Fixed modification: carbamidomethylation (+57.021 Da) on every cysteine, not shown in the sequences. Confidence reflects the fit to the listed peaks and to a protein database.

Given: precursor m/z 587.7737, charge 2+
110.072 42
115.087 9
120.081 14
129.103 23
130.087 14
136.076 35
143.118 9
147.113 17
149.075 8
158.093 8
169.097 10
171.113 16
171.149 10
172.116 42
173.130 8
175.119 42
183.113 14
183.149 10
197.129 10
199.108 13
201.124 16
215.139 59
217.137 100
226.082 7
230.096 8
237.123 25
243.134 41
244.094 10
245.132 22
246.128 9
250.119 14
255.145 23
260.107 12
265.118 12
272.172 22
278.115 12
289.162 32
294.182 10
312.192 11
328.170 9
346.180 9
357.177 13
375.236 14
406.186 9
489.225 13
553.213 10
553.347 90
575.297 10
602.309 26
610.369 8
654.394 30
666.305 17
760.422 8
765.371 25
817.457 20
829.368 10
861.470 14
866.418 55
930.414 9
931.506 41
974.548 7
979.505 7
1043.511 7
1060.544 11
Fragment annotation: y1 +R (175.119), y3 +CA (406.186), y5 +LM(ox) (666.305), y6 +Y (829.368), y7 +T (930.414), y8 +L (1043.511), b2 +ML (245.132), b3 +T (346.180), y1-NH3 (158.093), y4-CH4SO (489.225), y5-CH4SO (602.309), y6-CH4SO (765.371), y7-CH4SO (866.418), y8-CH4SO (979.505), b3-H2O (328.170), a2 (217.137), Imm-Y (136.076)
Putative peptide: MLTYLM(ox)CAR 99%
Modifications: oxidation on M6; Molecular formula: C49H83N13O14S3; Monoisotopic mass: 1173.5345 Da; Error: -1.4 ppm; Bond coverage: 6 of 8; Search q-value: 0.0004; Measured neutral mass: 1173.533 Da; Order taken from the database: L5-M6, C7-A8

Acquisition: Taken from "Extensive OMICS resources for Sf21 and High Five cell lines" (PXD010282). Species in the dataset: Spodoptera frugiperda and Trichoplusia ni. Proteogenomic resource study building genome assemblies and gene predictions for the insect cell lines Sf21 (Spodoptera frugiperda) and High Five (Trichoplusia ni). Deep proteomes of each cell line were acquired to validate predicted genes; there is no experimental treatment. Experimental condition: strain: Sf21; material: cells; extract: tryptic peptides, high pH reversed-phase prefractionated; method: MaxQuant Andromeda peak list, HCD FTMS. The digestion used trypsin. Charge deconvolution was applied to those fragments whose charge was readable.